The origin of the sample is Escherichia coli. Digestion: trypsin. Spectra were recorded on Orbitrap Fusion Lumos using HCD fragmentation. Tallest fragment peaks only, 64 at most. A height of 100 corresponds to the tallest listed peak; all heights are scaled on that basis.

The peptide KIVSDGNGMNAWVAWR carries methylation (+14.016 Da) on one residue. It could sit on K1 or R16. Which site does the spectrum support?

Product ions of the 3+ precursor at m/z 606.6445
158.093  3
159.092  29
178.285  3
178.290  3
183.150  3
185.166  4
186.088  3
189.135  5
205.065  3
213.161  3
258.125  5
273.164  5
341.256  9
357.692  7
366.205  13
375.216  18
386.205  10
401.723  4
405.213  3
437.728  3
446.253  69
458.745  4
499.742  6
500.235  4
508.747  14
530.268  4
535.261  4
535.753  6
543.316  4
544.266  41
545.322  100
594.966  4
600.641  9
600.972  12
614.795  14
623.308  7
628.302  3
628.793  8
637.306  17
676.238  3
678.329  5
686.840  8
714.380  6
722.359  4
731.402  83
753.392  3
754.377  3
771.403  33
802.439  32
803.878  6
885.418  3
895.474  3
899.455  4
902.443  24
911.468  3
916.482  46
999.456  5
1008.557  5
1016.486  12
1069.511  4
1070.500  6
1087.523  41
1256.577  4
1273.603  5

y3 at 446.253, y4 at 545.322 and y5 at 731.402 will fit R16 but will not fit K1. So it is R16: KIVSDGNGMNAWVAWR[+14.0157].

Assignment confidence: 0.90
Fragment ions:
* 189.135 = y1
* 375.216 = y2
* 446.253 = y3
* 545.322 = y4
* 273.164 = y4(2+)
* 731.402 = y5
* 366.205 = y5(2+)
* 802.439 = y6
* 401.723 = y6(2+)
* 916.482 = y7
* 458.745 = y7(2+)
* 341.256 = b3
* 543.316 = b5
* 714.380 = b7
* 357.692 = b7(2+)
* 771.403 = b8
* 386.205 = b8(2+)
* 902.443 = b9
* 1016.486 = b10
* 508.747 = b10(2+)
* 1087.523 = b11
* 544.266 = b11(2+)
* 1273.603 = b12
* 637.306 = b12(2+)
* 686.840 = b13(2+)
* 722.359 = b14(2+)
* 899.455 = y7-NH3
* 753.392 = b8-H2O
* 754.377 = b8-NH3
* 885.418 = b9-NH3
* 999.456 = b10-NH3
* 499.742 = b10-H2O(2+)
* 500.235 = b10-NH3(2+)
* 1069.511 = b11-H2O
* 1070.500 = b11-NH3
* 535.261 = b11-H2O(2+)
* 535.753 = b11-NH3(2+)
* 1256.577 = b12-NH3
* 628.302 = b12-H2O(2+)
* 628.793 = b12-NH3(2+)
* 678.329 = b13-NH3(2+)
* 600.641 = precursor-H2O(3+)
* 600.972 = precursor-NH3(3+)
* 158.093 = NA-CO internal
* 185.166 = IV-CO internal
* 186.088 = NA internal
* 213.161 = IV internal
* 258.125 = AW internal
* 159.092 = immonium W